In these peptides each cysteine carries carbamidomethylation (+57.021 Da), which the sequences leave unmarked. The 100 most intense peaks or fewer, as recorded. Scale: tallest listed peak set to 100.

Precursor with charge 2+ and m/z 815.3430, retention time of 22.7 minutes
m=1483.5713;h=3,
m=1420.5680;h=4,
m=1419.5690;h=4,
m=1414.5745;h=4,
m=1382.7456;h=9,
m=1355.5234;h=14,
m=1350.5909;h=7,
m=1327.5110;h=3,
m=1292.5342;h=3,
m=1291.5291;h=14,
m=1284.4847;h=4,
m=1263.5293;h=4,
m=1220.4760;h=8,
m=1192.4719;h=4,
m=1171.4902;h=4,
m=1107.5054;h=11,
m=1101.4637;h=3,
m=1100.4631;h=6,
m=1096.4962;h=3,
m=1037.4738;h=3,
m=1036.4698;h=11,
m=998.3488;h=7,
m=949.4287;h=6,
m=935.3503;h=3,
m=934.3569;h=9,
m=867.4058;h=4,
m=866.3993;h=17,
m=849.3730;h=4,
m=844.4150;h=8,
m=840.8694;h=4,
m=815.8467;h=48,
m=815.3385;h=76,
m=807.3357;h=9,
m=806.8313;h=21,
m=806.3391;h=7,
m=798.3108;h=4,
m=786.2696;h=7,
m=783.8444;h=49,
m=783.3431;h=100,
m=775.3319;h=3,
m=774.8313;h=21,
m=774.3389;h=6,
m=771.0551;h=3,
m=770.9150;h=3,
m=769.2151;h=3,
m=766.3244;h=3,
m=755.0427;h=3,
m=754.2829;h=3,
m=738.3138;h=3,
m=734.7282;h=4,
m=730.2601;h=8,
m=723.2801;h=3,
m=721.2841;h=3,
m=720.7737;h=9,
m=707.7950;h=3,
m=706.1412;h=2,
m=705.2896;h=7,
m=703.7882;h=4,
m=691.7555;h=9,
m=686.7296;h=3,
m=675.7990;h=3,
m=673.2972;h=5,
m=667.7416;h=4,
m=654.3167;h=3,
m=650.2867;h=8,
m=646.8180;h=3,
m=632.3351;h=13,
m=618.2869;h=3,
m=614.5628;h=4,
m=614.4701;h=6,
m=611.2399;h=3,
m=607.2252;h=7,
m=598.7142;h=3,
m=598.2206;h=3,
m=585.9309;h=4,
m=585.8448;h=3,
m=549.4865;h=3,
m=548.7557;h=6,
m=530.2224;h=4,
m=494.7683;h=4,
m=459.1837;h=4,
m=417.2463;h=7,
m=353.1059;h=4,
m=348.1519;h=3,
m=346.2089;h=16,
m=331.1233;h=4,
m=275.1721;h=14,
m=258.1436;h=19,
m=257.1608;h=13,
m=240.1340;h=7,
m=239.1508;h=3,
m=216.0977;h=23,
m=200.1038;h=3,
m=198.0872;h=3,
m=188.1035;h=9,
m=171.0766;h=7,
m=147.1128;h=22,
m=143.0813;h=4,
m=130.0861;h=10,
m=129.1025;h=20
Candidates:
- NTDQASM[+15.9949]PDNTAAQK, carrying a sodium ion in place of a proton (+21.982 Da) at an undetermined site (confidence 90%)
Measured neutral mass: 1628.671 Da
Assignments:
mz,ion
147.1128,y1
275.1721,y2
346.2089,y3
417.2463,y4
632.3351,y6
866.3993,y8
1100.4631,y10
1171.4902,y11
650.2867,y12++
1414.5745,y13
707.7950,y13++
216.0977,b2
331.1233,b3
459.1837,b4
530.2224,b5
998.3488,b9
1284.4847,b12
1355.5234,b13
1483.5713,b14
129.1025,y1-H2O
130.0861,y1-NH3
257.1608,y2-H2O
258.1436,y2-NH3
849.3730,y8-NH3
949.4287,y9-CH4SO
1036.4698,y10-CH4SO
1107.5054,y11-CH4SO
618.2869,y12-CH4SO++
1350.5909,y13-CH4SO
675.7990,y13-CH4SO++
198.0872,b2-H2O
934.3569,b9-CH4SO
1220.4760,b12-CH4SO
1419.5690,b14-CH4SO
188.1035,a2
1327.5110,a13
783.3431,parent-CH4SO++
806.3391,parent-H2O++
806.8313,parent-NH3++
815.3385,parent++
353.1059,internal D[+21.9819]NT
783.8444,parent-CH4SO++ isotope
807.3357,parent-NH3++ isotope
815.8467,parent++ isotope
867.4058,y8 isotope
1037.4738,y10-CH4SO isotope
1101.4637,y10 isotope
1420.5680,b14-CH4SO isotope

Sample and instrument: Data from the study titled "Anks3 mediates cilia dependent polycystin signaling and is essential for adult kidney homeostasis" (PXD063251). The biological material was derived from Mus musculus. The peptides come from proteins digested with trypsin. Run on Q Exactive Plus.